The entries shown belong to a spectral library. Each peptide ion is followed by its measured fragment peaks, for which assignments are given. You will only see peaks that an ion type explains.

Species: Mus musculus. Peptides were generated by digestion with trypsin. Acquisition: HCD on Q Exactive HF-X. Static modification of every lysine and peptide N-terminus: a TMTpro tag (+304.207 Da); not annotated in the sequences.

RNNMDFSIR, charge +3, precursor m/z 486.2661
[112.09,17] (imm R-NH3);[120.08,41] (imm F);[158.09,25] (y_1-NH3);[173.13,14] (SI-CO internal);[175.12,100] (y_1)
[201.13,6] (SI internal);[231.16,7] (b_1²⁺);[235.11,7] (FS internal);[271.18,16] (y_2-NH3);[288.21,11] (y_2)
[305.22,11] (intact tag);[345.21,4] (b_3²⁺);[358.21,9] (y_3-NH3);[375.24,19] (y_3);[468.24,61] (b_5²⁺)
[505.28,5] (y_4-NH3);[522.31,91] (y_4);[541.78,18] (b_6²⁺);[558.34,10] (b_2-NH3);[576.29,13] (b_7-H2O²⁺)
[585.29,19] (b_7²⁺);[620.31,5] (y_5-NH3);[637.34,34] (y_5);[672.38,14] (b_3-NH3);[768.38,13] (y_6)
[882.42,11] (y_7);[979.44,8] (y_8-NH3);[996.47,28] (y_8)
Estimated confidence: very strong, 99%

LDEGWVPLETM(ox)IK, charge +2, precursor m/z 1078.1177
[305.22,8] (intact tag);[340.19,7] (PLE internal);[390.31,11] (a_1);[418.31,24] (b_1);[451.33,62] (y_1)
[533.33,40] (b_2);[564.41,23] (y_2);[634.38,6] (a_3);[647.45,16] (y_3-CH4SO);[662.38,21] (b_3)
[719.40,29] (b_4);[748.50,14] (y_4-CH4SO);[812.50,8] (y_4);[877.48,57] (a_5);[877.54,10] (y_5-CH4SO)
[905.48,89] (b_5);[976.55,19] (a_6);[1004.55,100] (b_6);[1046.12,29] (precursor-CH4SO²⁺);[1087.68,85] (y_7-CH4SO)
[1151.68,32] (y_7);[1186.75,12] (y_8-CH4SO);[1214.69,8] (b_8)
Estimated confidence: very strong, 99%